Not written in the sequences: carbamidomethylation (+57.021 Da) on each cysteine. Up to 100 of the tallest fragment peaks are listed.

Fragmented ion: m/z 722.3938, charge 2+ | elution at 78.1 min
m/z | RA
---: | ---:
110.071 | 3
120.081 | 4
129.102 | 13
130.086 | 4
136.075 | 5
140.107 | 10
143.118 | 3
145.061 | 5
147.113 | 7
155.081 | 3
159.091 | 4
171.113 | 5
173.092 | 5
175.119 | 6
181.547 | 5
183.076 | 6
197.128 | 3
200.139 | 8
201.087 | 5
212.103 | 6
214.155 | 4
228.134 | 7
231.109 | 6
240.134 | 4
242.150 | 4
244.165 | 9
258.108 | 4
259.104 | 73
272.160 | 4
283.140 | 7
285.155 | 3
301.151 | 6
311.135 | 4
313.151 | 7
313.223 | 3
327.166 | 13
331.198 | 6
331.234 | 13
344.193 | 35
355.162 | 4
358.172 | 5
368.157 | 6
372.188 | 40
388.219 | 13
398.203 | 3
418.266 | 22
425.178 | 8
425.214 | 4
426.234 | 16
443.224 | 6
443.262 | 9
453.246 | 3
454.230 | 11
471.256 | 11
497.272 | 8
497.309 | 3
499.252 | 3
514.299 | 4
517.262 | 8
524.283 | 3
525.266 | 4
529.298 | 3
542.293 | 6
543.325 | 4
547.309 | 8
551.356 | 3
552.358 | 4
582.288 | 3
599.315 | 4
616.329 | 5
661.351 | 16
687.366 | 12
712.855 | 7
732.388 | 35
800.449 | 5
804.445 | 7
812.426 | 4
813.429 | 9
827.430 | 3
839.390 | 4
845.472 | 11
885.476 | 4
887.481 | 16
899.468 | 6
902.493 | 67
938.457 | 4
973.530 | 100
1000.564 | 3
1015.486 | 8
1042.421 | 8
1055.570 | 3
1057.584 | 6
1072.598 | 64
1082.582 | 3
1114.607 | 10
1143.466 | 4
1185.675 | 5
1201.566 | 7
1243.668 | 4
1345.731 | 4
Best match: SGNIVAGIANESK(+56.03)K [probable]
Mods: propionylation on K13; Error: +0.1 ppm; Backbone bonds with an ion: 12 of 13; Species: Homo sapiens; Neutral mass: 1442.773 Da; Residues the ladder does not order: S1-G2
Peak assignments: 147.11 [y1]; 331.23 [y2]; 418.27 [y3]; 547.31 [y4]; 661.35 [y5]; 732.39 [y6]; 845.47 [y7]; 902.49 [y8]; 973.53 [y9]; 1072.60 [y10]; 1185.68 [y11]; 145.06 [b2]; 259.10 [b3]; 372.19 [b4]; 471.26 [b5]; 542.29 [b6]; 599.32 [b7]; 129.10 [y1-H2O]; 130.09 [y1-NH3]; 313.22 [y2-H2O]; 529.30 [y4-H2O]; 885.48 [y8-NH3]; 1055.57 [y10-NH3]; 355.16 [b4-NH3]; 453.25 [b5-H2O]; 454.23 [b5-NH3]; 524.28 [b6-H2O]; 525.27 [b6-NH3]; 582.29 [b7-NH3]; 231.11 [a3]; 344.19 [a4]; 443.26 [a5]; 514.30 [a6]; 143.12 [internal-VA-CO]; 171.11 [internal-VA]; 200.14 [internal-NI-CO]; 228.13 [internal-NI]; 242.15 [internal-AGI]; 244.17 [internal-SK(+56.03)-CO]; 272.16 [internal-SK(+56.03)]; 285.16 [internal-GNI]

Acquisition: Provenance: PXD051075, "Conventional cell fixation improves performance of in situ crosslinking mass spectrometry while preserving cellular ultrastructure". The study covers Escherichia coli and Homo sapiens. Sample conditions: strain: A549; material: cells; treatment: no fixation; dose: 1 mM labeling reagent; time: 30 min labeling; medium: Ham's F-12K with 10% FBS. The digest was prepared with trypsin. Peptides were fragmented with HCD and the spectra were recorded on Orbitrap Eclipse.